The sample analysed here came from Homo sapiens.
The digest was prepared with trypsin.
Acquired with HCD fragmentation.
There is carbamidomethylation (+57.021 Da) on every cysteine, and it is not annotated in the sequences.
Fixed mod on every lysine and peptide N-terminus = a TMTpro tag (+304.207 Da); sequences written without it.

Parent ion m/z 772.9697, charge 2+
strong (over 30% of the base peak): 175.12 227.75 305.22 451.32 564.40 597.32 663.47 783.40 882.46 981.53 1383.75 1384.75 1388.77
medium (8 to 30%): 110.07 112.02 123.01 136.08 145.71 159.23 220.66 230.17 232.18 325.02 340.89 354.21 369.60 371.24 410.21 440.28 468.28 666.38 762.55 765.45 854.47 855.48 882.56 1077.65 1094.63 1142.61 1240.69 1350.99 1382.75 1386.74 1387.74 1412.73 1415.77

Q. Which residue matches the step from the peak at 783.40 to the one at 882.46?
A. The gap is 99.06, which matches valine (V), residue mass 99.07.

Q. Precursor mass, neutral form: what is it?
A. (m/z − 1.00728) × 2 = 1543.925 Da.

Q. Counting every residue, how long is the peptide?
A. It has 7 residues.

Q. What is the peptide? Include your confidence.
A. YEWVVIK
Posterior probability: 0.99

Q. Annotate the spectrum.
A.
136.08: Imm-Y
305.22: intact tag
440.28: a(1)
451.32: y(1)
468.28: b(1)
564.40: y(2)
597.32: b(2)
663.47: y(3)
762.55: y(4)
783.40: b(3)
854.47: a(4)
882.46: b(4)
981.53: b(5)
1077.65: y(6)
1094.63: b(6)

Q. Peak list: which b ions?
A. b1, b2, b3, b4, b5 and b6.

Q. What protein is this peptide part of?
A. TBC1 domain family member 24 (TBC1D24, Q9ULP9), residues 442 to 448.

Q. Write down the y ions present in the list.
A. y1, y2, y3, y4 and y6.